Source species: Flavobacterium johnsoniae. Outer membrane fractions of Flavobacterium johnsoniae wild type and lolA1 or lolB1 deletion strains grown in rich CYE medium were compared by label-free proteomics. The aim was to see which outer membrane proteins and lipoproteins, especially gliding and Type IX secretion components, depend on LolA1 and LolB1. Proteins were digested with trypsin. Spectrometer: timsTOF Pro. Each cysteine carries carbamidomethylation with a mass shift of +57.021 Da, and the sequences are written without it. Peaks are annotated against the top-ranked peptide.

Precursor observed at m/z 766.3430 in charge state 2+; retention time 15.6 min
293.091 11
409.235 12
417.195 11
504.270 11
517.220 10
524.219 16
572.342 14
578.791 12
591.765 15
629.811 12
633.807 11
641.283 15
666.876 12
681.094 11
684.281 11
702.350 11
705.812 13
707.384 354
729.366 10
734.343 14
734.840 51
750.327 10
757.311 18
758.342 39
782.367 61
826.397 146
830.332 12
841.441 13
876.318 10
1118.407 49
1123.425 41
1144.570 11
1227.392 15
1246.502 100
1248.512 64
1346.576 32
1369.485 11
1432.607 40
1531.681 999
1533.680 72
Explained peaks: 684.281: b12-H2O²⁺; 734.343: prec-CH4SO²⁺; 1118.407: y9; 1123.425: b10; 1246.502: y10; 1432.607: y12; 1531.681: prec
Candidates:
1. VSVKGDDM(+15.99)CDVYK (strong)
Modified residues: oxidation on M8 | Elemental formula: C63H102N16O24S2 | Precursor mass error: +1.3 ppm | Backbone bonds with an ion: 4 of 12 | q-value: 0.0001 | Neutral mass: 1530.671 Da | Stretches of unproven order: S2-V3, G5-D10, V11-K13